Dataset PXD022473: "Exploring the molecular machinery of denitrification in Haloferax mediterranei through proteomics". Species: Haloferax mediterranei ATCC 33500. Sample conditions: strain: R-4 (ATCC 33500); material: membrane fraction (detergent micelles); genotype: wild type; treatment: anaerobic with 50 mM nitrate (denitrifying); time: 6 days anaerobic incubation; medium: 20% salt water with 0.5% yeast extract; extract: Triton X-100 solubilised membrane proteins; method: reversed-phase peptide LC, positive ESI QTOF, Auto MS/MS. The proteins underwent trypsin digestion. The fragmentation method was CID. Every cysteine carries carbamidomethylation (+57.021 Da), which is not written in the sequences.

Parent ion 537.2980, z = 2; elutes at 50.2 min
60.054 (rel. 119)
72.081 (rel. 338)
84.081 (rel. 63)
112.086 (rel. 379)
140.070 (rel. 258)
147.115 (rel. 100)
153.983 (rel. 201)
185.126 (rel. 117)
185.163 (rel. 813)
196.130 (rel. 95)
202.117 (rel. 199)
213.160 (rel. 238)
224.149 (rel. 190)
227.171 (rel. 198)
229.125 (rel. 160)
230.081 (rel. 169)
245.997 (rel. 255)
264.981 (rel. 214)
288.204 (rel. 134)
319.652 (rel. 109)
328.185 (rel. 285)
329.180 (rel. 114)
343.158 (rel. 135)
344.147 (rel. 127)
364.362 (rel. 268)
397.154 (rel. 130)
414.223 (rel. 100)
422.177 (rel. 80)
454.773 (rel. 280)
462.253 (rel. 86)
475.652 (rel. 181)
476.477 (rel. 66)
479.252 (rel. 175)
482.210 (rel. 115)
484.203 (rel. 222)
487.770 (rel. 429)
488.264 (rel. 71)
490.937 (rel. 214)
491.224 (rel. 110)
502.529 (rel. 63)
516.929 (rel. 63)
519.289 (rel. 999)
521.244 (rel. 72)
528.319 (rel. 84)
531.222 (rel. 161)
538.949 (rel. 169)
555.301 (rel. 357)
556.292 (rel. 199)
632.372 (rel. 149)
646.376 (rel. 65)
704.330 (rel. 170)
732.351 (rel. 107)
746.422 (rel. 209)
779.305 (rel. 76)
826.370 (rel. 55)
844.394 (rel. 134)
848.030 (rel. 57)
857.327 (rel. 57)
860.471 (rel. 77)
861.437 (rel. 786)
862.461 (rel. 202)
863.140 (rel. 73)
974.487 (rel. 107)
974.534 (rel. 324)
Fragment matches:
288.204	y2
519.289	y5
632.372	y6
746.422	y7
861.437	y8
974.534	y9
487.770	y9^2
213.160	b2
328.185	b3
479.252	y9-NH3^2
185.163	a2
72.081	V immonium
112.086	R-NH3 immonium
Rank 1: VLDNLGSSLR
Assignment confidence: 99%
Share of listed intensity explained: 43% | Cleavages seen: 6 of 9 | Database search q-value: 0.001 | From protein: Signal recognition particle 54 kDa protein (srp54, I3R0W5) | Protein's organism: Haloferax mediterranei | Measured neutral mass: 1072.581 Da | Order not fixed by the main ion series: G6-S8, L9-R10